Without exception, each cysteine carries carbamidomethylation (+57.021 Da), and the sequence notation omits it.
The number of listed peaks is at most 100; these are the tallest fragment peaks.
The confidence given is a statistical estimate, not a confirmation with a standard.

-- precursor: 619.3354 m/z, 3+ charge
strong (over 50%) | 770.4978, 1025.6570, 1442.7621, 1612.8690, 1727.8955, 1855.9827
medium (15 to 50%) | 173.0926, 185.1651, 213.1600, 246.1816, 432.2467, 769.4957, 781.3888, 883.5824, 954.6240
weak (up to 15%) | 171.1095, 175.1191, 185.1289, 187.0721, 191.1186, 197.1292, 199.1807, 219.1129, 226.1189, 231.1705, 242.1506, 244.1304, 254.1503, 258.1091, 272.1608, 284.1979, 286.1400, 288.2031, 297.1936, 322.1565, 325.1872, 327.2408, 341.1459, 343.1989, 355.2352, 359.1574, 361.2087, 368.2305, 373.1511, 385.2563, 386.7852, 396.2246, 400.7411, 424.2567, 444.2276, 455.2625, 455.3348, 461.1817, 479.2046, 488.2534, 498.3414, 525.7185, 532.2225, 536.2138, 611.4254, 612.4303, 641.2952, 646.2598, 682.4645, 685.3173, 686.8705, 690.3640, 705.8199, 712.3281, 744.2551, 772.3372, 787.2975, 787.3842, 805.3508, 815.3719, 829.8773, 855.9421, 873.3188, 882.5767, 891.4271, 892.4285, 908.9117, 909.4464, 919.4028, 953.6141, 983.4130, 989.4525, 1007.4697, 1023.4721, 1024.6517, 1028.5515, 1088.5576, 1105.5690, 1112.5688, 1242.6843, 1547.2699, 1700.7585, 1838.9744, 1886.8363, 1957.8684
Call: KDGLAELAEEIRNELR, 0.90
Modified residues: none
Theoretical neutral mass: 1854.9799 Da
Precursor mass error: +2.4 ppm
Share of listed intensity explained: 29%
Bonds covered: 7 of 15
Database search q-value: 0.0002
Observed mass: 1854.984 Da
Stretches of unproven order: G3-L4, A5-E6, L7-E10, I11-E14
Marked peaks:
m/z 175.1191: y_1
m/z 226.1189: b_2-H2O
m/z 242.1506: GLA internal
m/z 244.1304: b_2
m/z 286.1400: DGL internal
m/z 288.2031: y_2
m/z 396.2246: b_4-H2O
m/z 400.7411: y_6^2+
m/z 855.9421: y_15-NH3^2+
m/z 1112.5688: y_9-NH3
m/z 1242.6843: y_10
m/z 1442.7621: y_12
m/z 1612.8690: y_14
m/z 1727.8955: y_15
m/z 1855.9827: precursor
Further peaks fit a co-eluting peptide: IVAALSAIIPIR/2 at m/z 618.91, with b_2 213.1600, b_3 284.1979, b_4 355.2352, y_3 385.2563, y_4 498.3414, y_5 611.4254, y_6 682.4645, y_7 769.4957, y_8 882.5767, y_9 953.6141, y_10 1024.6517

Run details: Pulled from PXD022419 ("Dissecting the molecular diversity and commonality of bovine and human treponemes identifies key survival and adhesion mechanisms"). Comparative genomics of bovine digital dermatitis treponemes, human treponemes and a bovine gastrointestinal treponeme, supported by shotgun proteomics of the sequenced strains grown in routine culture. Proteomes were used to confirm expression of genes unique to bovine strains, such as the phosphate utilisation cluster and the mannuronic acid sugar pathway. Recorded for this sample: organism: Treponema phagedenis; material: cell pellet. Digestion of the proteins employed trypsin. Analysis was carried out on Q Exactive.